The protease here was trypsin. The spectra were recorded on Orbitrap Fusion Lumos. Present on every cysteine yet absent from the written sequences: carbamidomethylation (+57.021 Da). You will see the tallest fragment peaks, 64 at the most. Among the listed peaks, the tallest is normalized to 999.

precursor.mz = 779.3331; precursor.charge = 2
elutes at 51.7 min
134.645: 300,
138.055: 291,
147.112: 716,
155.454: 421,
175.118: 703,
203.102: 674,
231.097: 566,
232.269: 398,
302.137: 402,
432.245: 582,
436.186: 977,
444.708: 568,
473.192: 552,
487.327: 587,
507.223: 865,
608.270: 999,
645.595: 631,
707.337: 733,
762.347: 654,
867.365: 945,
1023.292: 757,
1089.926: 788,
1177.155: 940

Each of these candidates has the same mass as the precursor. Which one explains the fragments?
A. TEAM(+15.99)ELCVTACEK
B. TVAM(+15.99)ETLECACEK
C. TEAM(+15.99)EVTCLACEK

The answer is A. The b and y ion matches total 8 for A, 3 for B and 5 for C.

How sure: 99%
Fragment assignments:
y5: 608.270
y3: 436.186
y7: 867.365
y4: 507.223
y6: 707.337
y1: 147.112
a2: 203.102
b2: 231.097
b3: 302.137